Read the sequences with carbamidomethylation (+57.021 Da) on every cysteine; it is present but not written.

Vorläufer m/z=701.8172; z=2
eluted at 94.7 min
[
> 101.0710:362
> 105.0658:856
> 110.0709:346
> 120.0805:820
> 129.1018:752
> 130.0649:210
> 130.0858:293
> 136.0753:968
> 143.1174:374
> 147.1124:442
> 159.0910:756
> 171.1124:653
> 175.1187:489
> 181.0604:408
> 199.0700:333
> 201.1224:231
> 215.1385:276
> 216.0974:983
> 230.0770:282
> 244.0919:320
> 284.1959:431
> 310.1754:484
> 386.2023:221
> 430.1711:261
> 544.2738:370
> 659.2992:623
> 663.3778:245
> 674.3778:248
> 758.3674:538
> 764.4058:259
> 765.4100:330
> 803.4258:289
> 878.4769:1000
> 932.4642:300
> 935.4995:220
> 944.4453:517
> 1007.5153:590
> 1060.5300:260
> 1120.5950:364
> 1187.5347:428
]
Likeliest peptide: SQNEWVDSFYK - firm, 99%
Modified residues: none | Calculated monoisotopic mass: 1401.6201 Da | Precursor mass error: -0.2 ppm | Bonds covered: 7 of 10 | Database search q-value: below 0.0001 | Protein: UFL1 (MEDL_50598, A0A8S3UB82) | Residues: 251-261 | Species: Mytilus edulis
Interpreted peaks:
* 216.0974 = b2
* 136.0753 = Imm-Y
* 120.0805 = Imm-F
* 159.0910 = Imm-W
* 129.1018 = y1-H2O
* 659.2992 = y5
* 758.3674 = y6
* 944.4453 = y7
* 310.1754 = y2
* 147.1124 = y1
* 1187.5347 = y9
* 544.2738 = y4
* 101.0710 = Imm-Q
* 199.0700 = b2-NH3
* 244.0919 = int. NE
* 130.0858 = y1-NH3
* 430.1711 = int. NEW
Apparently also in the isolation window: VALLESQFLQQK (2+, m/z 702.40): b2 171.1124, b3 284.1959, y5 663.3778, y8 1007.5153, y9 1120.5950

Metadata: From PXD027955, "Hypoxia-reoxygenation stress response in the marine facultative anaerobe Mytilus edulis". Organism(s): Mytilus edulis. Sample details: material: digestive gland mitochondria; extract: phosphoprotein enrichment; treatment: normoxic control. The protease here was trypsin. Acquisition instrument: Q Exactive.